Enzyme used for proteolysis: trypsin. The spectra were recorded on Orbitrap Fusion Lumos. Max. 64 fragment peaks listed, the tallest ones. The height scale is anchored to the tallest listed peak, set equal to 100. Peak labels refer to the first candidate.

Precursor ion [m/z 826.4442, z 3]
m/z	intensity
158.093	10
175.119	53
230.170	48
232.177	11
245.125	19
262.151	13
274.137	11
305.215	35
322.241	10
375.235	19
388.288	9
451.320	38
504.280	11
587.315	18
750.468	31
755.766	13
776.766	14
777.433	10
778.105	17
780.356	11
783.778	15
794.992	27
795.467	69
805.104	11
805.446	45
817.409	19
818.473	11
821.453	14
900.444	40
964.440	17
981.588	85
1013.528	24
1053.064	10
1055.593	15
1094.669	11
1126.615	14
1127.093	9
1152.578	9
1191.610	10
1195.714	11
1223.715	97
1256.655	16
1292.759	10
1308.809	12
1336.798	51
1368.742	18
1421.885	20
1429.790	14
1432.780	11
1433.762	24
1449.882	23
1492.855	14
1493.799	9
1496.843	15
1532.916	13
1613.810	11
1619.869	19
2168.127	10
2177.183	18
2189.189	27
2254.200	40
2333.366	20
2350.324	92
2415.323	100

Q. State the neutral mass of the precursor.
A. Subtract 1.00728 from the m/z and multiply the result by 3: 2476.311 Da.

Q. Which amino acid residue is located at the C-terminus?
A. Residue: arginine (R).

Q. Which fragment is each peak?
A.
158.093  y1-NH3
175.119  y1
245.125  y2-NH3
262.151  y2
305.215  tag ion
375.235  y3
504.280  y4
587.315  y5-CH4SO
780.356  y6
805.104  precursor-CH4SO+++
817.409  y7-CH4SO
964.440  y8-CH4SO
981.588  b3
1094.669  b4
1195.714  a5
1223.715  b5
1308.809  a6
1336.798  b6
1421.885  a7
1449.882  b7
1532.916  b8-CH4SO

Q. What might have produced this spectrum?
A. (tmtpro)-K(tmtpro)EDLELIM(ox)TEM(ox)EISR
Confidence: confident, 99%
Runners-up: none

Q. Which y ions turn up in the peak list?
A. y1, y2, y3, y4 and y6.

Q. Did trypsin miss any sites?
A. The enzyme failed to cut after K1, giving a count of 1.